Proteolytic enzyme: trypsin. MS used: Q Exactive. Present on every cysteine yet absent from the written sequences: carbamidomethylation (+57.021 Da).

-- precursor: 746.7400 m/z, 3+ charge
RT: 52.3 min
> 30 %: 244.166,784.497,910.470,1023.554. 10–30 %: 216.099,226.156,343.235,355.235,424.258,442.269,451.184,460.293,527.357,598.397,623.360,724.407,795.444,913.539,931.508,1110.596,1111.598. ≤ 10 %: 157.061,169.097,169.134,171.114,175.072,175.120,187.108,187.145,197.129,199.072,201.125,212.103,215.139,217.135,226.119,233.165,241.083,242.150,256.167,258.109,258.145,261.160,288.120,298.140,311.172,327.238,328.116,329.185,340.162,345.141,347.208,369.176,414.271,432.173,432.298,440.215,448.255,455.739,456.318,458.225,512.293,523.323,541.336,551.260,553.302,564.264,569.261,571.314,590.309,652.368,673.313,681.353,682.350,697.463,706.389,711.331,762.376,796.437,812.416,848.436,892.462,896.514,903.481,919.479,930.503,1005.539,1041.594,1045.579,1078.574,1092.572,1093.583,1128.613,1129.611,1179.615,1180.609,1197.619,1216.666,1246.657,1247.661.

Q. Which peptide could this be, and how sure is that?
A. KAFIYTADLSSQESVAALVPK
Est. probability: 99%

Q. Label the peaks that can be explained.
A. {"244.166": "y2 +PK", "343.235": "y3 +V", "456.318": "y4 +L", "527.357": "y5 +A", "598.397": "y6 +A", "697.463": "y7 +V", "784.497": "y8 +S", "913.539": "y9 +E", "1041.594": "y10 +Q", "347.208": "b3 +KAF", "460.293": "b4 +I", "623.360": "b5 +Y", "724.407": "b6 +T", "795.444": "b7 +A", "910.470": "b8 +D", "455.739": "b8^2", "1023.554": "b9 +L", "1110.596": "b10 +S", "1197.619": "b11 +S", "226.156": "y2-H2O", "896.514": "y9-NH3", "512.293": "y10-H2O^2", "1111.598": "y11-NH3", "706.389": "b6-H2O", "892.462": "b8-H2O", "1005.539": "b9-H2O", "1092.572": "b10-H2O", "1179.615": "b11-H2O", "590.309": "b11-H2O^2", "762.376": "b14-H2O^2", "432.298": "a4", "157.061": "internal SS-H2O", "169.097": "internal SV-H2O", "169.134": "internal VP-CO", "171.114": "internal VA", "175.072": "internal SS", "187.108": "internal SV", "197.129": "internal VP", "201.125": "internal LS", "216.099": "internal SQ", "233.165": "internal FI-CO", "242.150": "internal VAA", "256.167": "internal AAL", "258.109": "internal QE", "258.145": "internal SVA", "261.160": "internal FI", "288.120": "internal TAD", "329.185": "internal SVAA", "345.141": "internal SQE", "355.235": "internal VAAL", "432.173": "internal SSQE", "451.184": "internal YTAD", "1093.583": "b10-H2O isotope", "1180.609": "b11-H2O isotope"}

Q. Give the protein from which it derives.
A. Ketoreductase domain-containing protein (FUG_LOCUS251637, A0A2H3H7P3, Gibberella zeae), residues 59 to 79.

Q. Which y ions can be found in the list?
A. y2, y3, y4, y5, y6, y7, y8, y9 and y10.

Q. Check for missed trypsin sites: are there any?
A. Cleavage did not occur after K1; the total is 1.

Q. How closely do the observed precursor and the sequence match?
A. The calculated m/z equals 746.7387; accordingly, the error equals +1.7 ppm.